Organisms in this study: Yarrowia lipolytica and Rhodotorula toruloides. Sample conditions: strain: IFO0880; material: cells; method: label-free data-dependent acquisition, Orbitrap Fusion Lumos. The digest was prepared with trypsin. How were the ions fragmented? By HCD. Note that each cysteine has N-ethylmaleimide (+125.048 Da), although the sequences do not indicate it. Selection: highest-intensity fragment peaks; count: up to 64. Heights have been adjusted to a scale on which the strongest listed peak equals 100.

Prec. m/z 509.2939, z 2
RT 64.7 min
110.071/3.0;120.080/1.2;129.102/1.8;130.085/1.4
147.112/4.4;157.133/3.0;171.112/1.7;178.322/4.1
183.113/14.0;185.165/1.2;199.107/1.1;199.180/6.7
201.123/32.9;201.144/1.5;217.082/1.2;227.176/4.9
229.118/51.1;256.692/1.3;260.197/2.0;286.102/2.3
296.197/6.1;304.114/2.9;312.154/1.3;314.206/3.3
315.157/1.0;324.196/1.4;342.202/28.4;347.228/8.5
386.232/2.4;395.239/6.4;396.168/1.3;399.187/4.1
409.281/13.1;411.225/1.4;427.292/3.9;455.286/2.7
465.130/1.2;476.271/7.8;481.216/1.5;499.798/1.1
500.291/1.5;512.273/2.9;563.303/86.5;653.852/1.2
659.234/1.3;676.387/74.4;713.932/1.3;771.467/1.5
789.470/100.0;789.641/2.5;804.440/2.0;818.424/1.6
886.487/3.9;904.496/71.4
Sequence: LDLLSESLK
Confidence: 99%
PTMs: none | Elemental formula: C45H80N10O16 | Precursor mass error: -2.1 ppm | Bonds covered: 8 of 8 | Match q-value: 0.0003 | Neutral mass: 1016.573 Da
Peak annotations: 129.10 y(1)-H2O | 130.09 y(1)-NH3 | 147.11 y(1) | 199.18 internal LL-CO | 201.12 a(2) | 217.08 internal SE | 227.18 internal LL | 229.12 b(2) | 260.20 y(2) | 286.10 internal SES-H2O | 304.11 internal SES | 314.21 a(3) | 324.20 b(3)-H2O | 342.20 b(3) | 347.23 y(3) | 386.23 y(7)-H2O++ | 395.24 y(7)++ | 427.29 a(4) | 455.29 b(4) | 476.27 y(4) | 500.29 p-H2O++ | 563.30 y(5) | 676.39 y(6) | 771.47 y(7)-H2O | 789.47 y(7) | 886.49 y(8)-H2O | 904.50 y(8)